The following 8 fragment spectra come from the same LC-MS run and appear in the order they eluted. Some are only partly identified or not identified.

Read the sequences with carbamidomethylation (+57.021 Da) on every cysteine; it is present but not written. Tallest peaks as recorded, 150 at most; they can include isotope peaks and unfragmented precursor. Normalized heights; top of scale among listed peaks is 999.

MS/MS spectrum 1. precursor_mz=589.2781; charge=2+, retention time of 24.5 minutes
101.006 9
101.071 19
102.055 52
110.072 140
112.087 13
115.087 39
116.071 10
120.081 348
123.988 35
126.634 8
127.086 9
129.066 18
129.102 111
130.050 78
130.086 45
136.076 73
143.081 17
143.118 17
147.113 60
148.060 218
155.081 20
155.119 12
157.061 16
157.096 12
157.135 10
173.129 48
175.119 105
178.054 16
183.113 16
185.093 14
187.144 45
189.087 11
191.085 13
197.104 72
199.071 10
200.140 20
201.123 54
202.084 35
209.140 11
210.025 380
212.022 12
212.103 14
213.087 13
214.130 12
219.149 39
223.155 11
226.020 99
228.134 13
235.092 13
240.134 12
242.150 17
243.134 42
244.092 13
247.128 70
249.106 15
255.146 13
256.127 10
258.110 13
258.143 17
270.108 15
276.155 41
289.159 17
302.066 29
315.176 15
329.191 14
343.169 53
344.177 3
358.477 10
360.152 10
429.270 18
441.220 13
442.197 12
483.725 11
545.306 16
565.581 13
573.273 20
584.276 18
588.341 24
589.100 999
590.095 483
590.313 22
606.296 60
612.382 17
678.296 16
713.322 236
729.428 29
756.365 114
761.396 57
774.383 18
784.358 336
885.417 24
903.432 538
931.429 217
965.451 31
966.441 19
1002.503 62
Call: EGRPSGEAFVE (medium, 75%); GERPSGEAFVE (very low, 25%)
These differ by one swap of neighbours.
What each peak is (first sequence):
- 102.055: a1
- 112.087: Imm-R-NH3
- 120.081: Imm-F
- 130.050: y1-H2O
- 148.060: y1
- 247.128: y2
- 258.110: internal GEA
- 315.176: a3
- 343.169: b3
- 584.276: b6
- 713.322: b7
- 756.365: a8
- 784.358: b8
- 903.432: a9
- 931.429: b9

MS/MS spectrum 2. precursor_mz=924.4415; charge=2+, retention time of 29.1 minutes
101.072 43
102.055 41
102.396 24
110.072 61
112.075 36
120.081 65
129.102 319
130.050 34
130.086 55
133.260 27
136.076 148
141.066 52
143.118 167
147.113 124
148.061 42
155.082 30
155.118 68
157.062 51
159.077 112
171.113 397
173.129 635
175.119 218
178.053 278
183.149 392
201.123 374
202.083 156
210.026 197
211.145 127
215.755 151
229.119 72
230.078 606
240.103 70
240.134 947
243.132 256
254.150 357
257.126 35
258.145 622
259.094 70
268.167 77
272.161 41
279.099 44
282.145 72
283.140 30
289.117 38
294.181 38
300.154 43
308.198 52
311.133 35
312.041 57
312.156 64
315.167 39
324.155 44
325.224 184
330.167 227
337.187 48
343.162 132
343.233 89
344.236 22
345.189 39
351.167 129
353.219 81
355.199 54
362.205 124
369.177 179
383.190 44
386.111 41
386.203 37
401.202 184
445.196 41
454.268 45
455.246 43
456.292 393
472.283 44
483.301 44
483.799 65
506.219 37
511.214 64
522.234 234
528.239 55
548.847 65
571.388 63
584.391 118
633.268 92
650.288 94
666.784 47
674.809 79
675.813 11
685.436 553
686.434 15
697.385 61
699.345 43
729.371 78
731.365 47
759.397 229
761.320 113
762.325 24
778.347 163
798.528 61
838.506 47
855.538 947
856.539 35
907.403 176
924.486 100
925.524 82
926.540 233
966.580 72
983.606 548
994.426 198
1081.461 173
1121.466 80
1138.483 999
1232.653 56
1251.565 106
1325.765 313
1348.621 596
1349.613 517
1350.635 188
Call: VASIEPLGSSEQQCSQK (high, 99%)
Modified residues: only the fixed ones; Chemical formula: C75H126N22O30S; Monoisotopic mass: 1846.8731 Da; Mass error: -2.5 ppm; Cleavage: one end was not made by the enzyme; Residues whose order the peaks leave open: V1-A2, I4-E5, S15-Q16
What each peak is:
- 101.072: Imm-Q
- 102.055: Imm-E
- 129.102: y1-H2O
- 130.086: y1-NH3
- 143.118: a2
- 147.113: y1
- 171.113: b2
- 240.134: b3-H2O
- 254.150: internal ASI-H2O
- 258.145: b3
- 268.167: internal PLG
- 272.161: internal ASI
- 312.156: internal SIE-H2O
- 330.167: internal SIE
- 353.219: b4-H2O
- 355.199: internal PLGS
- 362.205: y3
- 401.202: internal ASIE
- 522.234: y4
- 633.268: y5-NH3
- 650.288: y5
- 674.809: y12^2
- 761.320: y6-NH3
- 762.325: y6-NH3 isotope
- 778.347: y6
- 907.403: y7
- 994.426: y8
- 1081.461: y9
- 1121.466: y10-NH3
- 1138.483: y10
- 1251.565: y11
- 1348.621: y12
- 1349.613: y12 isotope

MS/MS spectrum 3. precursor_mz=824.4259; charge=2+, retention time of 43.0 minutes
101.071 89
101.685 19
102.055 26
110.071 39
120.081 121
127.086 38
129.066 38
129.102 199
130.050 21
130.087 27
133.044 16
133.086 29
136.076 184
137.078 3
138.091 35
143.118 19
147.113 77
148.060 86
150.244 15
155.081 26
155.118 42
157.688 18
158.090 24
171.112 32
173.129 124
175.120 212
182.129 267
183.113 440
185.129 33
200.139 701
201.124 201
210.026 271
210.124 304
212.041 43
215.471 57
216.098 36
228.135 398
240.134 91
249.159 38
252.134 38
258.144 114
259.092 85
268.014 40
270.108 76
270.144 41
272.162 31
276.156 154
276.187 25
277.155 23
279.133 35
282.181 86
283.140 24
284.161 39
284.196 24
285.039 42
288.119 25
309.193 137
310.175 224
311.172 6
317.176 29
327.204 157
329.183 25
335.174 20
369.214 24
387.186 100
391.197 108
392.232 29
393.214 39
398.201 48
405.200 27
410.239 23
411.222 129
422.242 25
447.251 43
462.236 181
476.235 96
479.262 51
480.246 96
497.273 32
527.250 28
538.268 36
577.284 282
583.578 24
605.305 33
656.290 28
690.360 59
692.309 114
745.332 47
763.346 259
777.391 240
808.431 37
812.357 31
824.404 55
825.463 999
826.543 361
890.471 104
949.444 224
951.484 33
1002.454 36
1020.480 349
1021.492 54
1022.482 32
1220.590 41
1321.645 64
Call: QVVTSIASVADTAEEK (high, 99%)
Modified residues: none; Chemical formula: C69H118N18O28; Monoisotopic mass: 1646.8363 Da; Mass error: +0.6 ppm; Cleavage: one end was not made by the enzyme; Residues whose order the peaks leave open: Q1-V2, S5-I6, S8-V9
What each peak is:
- 101.071: a1
- 102.055: Imm-E
- 129.102: y1-H2O
- 130.087: y1-NH3
- 143.118: internal VA-CO
- 147.113: y1
- 171.112: internal VA
- 173.129: internal VT-CO
- 183.113: internal VT-H2O
- 185.129: internal IA
- 200.139: a2
- 201.124: internal VT
- 210.124: b2-H2O
- 228.135: b2
- 258.144: y2-H2O
- 259.092: internal EE
- 270.108: internal ADT-H2O
- 272.162: internal SIA
- 276.156: y2
- 288.119: internal ADT
- 309.193: b3-H2O
- 310.175: b3-NH3
- 327.204: b3
- 329.183: internal ASVA
- 387.186: y3-H2O
- 405.200: y3
- 410.239: b4-H2O
- 411.222: b4-NH3
- 476.235: y4
- 497.273: b5-H2O
- 577.284: y5
- 692.309: y6
- 745.332: y7-H2O
- 763.346: y7
- 949.444: y9
- 1020.480: y10
- 1021.492: y10 isotope
- 1220.590: y12
- 1321.645: y13

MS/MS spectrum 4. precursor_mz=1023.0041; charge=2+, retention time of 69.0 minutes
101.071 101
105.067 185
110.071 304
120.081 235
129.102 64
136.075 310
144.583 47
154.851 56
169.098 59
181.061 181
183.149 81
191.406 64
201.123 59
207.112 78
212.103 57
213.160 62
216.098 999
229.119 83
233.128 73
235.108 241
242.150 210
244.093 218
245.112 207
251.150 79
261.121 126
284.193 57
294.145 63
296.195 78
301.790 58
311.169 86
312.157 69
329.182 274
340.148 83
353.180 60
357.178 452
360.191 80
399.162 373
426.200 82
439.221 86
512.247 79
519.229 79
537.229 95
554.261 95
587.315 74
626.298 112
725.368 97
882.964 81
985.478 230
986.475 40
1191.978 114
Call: SQLQDLVEFPYVNLHNE (fairly high, 90%)
Modified residues: none; Chemical formula: C92H137N23O30; Monoisotopic mass: 2043.9902 Da; Mass error: +1.7 ppm; Cleavage: one end was not made by the enzyme; Residues whose order the peaks leave open: S1-Q2, Q4-F9, P10-Y11, H15-E17
What each peak is:
- 101.071: Imm-Q
- 110.071: Imm-H
- 120.081: Imm-F
- 136.075: Imm-Y
- 201.123: internal DL-CO
- 213.160: internal LV
- 216.098: b2
- 229.119: internal DL
- 242.150: internal QL
- 244.093: y2-H2O
- 251.150: internal LH
- 311.169: b3-H2O
- 312.157: b3-NH3
- 329.182: b3
- 357.178: internal LQD
- 360.191: internal PYV
- 399.162: y3
- 512.247: y4
- 554.261: b5-H2O
- 626.298: y5
- 725.368: y6
- 985.478: y8
- 986.475: y8 isotope

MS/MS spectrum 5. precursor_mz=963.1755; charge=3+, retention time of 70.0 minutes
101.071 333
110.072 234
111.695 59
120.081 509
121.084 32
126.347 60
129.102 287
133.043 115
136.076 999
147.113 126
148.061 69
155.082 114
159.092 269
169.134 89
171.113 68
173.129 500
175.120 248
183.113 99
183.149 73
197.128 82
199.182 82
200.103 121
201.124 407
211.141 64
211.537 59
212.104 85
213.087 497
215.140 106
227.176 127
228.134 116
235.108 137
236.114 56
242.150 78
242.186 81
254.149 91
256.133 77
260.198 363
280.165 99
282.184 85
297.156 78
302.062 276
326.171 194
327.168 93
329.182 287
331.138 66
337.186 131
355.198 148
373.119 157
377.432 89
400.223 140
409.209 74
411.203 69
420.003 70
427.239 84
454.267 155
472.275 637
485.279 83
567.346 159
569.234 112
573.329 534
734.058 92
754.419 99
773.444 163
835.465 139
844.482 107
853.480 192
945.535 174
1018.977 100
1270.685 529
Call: TVQAPGSLVISAYAVCPDITATVTPDLK (fairly high, 90%)
Modified residues: only the fixed ones; Chemical formula: C128H211N31O42S; Monoisotopic mass: 2886.5049 Da; Mass error: -0.1 ppm; Cleavage: one end was not made by the enzyme; Residues whose order the peaks leave open: T1-V2, P5-L8, I10-C16, P17-I19, T22-V23, P25-D26
What each peak is:
- 101.071: Imm-Q
- 129.102: y1-H2O
- 133.043: Imm-C(cam)
- 136.076: Imm-Y
- 147.113: y1
- 155.082: internal PG
- 171.113: internal AV
- 173.129: a2
- 183.113: b2-H2O
- 197.128: internal IT-H2O
- 200.103: internal QA
- 201.124: b2
- 213.087: internal PD
- 215.140: internal IT
- 228.134: y4-NH3^2
- 235.108: internal AY
- 236.114: internal AY isotope
- 242.186: y2-H2O
- 260.198: y2
- 297.156: internal QAP
- 326.171: internal PDI
- 329.182: b3
- 355.198: internal PGSL
- 373.119: internal CPD
- 400.223: b4
- 454.267: y4-H2O
- 472.275: y4
- 573.329: y5
- 754.419: b8
- 773.444: y7
- 835.465: b9-H2O
- 844.482: y8
- 853.480: b9
- 945.535: y9
- 1270.685: y12

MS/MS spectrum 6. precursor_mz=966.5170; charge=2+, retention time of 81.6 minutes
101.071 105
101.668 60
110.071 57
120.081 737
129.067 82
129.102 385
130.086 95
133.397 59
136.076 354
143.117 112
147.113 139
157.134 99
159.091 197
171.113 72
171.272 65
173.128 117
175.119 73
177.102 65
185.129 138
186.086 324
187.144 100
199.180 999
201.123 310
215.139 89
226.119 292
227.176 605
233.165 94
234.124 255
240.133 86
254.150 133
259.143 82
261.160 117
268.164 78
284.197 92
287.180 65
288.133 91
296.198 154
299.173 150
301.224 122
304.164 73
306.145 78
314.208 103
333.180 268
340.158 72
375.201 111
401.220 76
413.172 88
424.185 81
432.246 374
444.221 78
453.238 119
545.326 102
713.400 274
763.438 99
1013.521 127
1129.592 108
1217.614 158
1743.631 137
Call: LIGQFGVGFYSAFLVADK (high, 99%)
Modified residues: none; Chemical formula: C94H138N20O24; Monoisotopic mass: 1931.0193 Da; Mass error: +0.1 ppm; Cleavage: one end was not made by the enzyme; Residues whose order the peaks leave open: Q4-V7, G8-F9, Y10-S11, A12-F13, A16-D17
What each peak is:
- 101.071: Imm-Q
- 120.081: Imm-F
- 129.102: y1-H2O
- 130.086: y1-NH3
- 136.076: Imm-Y
- 143.117: internal IG-CO
- 147.113: y1
- 171.113: internal IG
- 186.086: internal GQ
- 199.180: a2
- 227.176: b2
- 233.165: internal FL-CO
- 261.160: internal FL
- 284.197: b3
- 288.133: internal SAF-H2O
- 299.173: internal IGQ
- 304.164: internal FGV
- 306.145: internal SAF
- 333.180: y3
- 432.246: y4
- 545.326: y5
- 763.438: y7
- 1013.521: y9
- 1217.614: y11

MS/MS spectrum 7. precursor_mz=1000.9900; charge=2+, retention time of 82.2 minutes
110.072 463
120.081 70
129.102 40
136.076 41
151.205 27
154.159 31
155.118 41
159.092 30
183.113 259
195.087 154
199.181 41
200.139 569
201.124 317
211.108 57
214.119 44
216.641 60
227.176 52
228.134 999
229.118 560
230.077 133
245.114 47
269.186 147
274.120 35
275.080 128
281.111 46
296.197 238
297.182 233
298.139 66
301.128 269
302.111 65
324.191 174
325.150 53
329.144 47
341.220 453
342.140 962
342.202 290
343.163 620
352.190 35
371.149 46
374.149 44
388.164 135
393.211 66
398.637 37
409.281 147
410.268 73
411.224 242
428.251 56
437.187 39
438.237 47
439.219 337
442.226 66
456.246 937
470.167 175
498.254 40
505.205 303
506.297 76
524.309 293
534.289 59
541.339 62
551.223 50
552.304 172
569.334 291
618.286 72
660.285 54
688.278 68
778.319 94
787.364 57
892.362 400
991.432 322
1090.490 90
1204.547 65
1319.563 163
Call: LDINLLDNVVNCLYHGE (high, 99%)
Modified residues: only the fixed ones; Chemical formula: C87H137N23O29S; Monoisotopic mass: 1999.9673 Da; Mass error: -0.9 ppm; Cleavage: one end was not made by the enzyme; Residues whose order the peaks leave open: L1-D2, H15-E17
What each peak is:
- 110.072: Imm-H
- 136.076: Imm-Y
- 195.087: internal HG
- 199.181: internal LL-CO
- 200.139: internal IN-CO
- 201.124: a2
- 211.108: b2-H2O
- 214.119: internal NV
- 227.176: internal LL
- 228.134: internal IN
- 229.118: b2
- 230.077: internal DN
- 274.120: internal CL
- 275.080: internal NC
- 301.128: internal YH
- 324.191: b3-H2O
- 329.144: internal DNV
- 341.220: internal INL
- 342.140: y3
- 342.202: b3
- 343.163: internal DIN
- 374.149: internal VNC
- 388.164: internal NCL
- 428.251: a4
- 437.187: internal CLY
- 438.237: b4-H2O
- 439.219: b4-NH3
- 456.246: b4
- 505.205: y4
- 552.304: b5-NH3
- 569.334: b5
- 618.286: y5
- 660.285: y11^2
- 778.319: y6
- 892.362: y7
- 991.432: y8
- 1090.490: y9
- 1204.547: y10
- 1319.563: y11

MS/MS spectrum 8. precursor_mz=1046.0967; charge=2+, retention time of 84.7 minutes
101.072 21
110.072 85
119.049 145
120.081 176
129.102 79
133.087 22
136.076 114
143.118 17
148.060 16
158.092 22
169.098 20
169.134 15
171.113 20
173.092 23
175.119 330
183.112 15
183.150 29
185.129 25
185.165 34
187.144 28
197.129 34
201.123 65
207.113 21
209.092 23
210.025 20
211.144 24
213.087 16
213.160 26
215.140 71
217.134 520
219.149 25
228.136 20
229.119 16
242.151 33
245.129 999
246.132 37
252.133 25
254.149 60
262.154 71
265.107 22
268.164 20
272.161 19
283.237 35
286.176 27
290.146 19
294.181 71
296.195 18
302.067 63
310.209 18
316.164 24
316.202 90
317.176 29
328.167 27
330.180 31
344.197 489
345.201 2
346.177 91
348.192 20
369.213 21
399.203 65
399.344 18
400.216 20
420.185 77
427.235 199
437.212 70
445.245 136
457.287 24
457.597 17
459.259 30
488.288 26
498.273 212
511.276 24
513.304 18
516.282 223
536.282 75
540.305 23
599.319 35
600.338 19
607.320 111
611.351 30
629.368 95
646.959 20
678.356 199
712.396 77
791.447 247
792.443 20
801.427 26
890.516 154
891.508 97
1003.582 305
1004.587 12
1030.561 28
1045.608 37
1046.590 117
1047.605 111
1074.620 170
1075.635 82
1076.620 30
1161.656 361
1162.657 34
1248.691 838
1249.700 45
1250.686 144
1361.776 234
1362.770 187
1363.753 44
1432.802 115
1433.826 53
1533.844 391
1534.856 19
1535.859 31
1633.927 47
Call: LTPFVTAISSALVIAAVFDR (high, 99%)
Modified residues: none; Chemical formula: C98H159N23O27; Monoisotopic mass: 2090.1776 Da; Mass error: +0.6 ppm; Cleavage: one end was not made by the enzyme; Residues whose order the peaks leave open: L1-T2, P3-F4
What each peak is:
- 120.081: Imm-F
- 143.118: internal AV-CO
- 158.092: y1-NH3
- 171.113: internal AV
- 173.092: internal TA
- 175.119: y1
- 183.112: internal VT-H2O
- 185.129: internal AI
- 185.165: internal LV-CO
- 187.144: a2
- 197.129: b2-H2O
- 201.123: internal VT
- 213.160: internal LV
- 215.140: b2
- 217.134: internal PF-CO
- 242.151: internal AAV
- 245.129: internal PF
- 246.132: internal PF isotope
- 254.149: internal VTA-H2O
- 268.164: internal TAI-H2O
- 272.161: internal VTA
- 286.176: internal TAI
- 290.146: y2
- 294.181: b3-H2O
- 328.167: internal TPF-H2O
- 330.180: internal FVT-H2O
- 344.197: internal PFV
- 345.201: internal PFV isotope
- 346.177: internal TPF
- 348.192: internal FVT
- 420.185: y3-NH3
- 437.212: y3
- 445.245: internal TPFV
- 459.259: b4
- 516.282: internal PFVTA
- 536.282: y4
- 607.320: y5
- 629.368: internal PFVTAI
- 678.356: y6
- 712.396: b7-H2O
- 791.447: y7
- 890.516: y8
- 1003.582: y9
- 1004.587: y9 isotope
- 1074.620: y10
- 1161.656: y11
- 1162.657: y11 isotope
- 1248.691: y12
- 1249.700: y12 isotope
- 1361.776: y13
- 1362.770: y13 isotope
- 1432.802: y14
- 1533.844: y15
- 1534.856: y15 isotope
- 1535.859: y15 2nd isotope

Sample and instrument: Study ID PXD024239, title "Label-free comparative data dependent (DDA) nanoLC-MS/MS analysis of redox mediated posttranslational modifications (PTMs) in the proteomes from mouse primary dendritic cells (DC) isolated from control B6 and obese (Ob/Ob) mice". Taxonomy: Mus musculus. The study asks whether obesity and type 2 diabetes-like metabolic conditions increase glycation, glycoxidation and carbonylation of proteins in antigen presenting cells. Dendritic cells were isolated from leptin-deficient Ob/Ob mice and age-matched C57BL/6 controls in biological triplicates, and label-free bottom-up proteomics mapped redox-mediated post-translational modifications. The protease used was trypsin. Run on Q Exactive HF.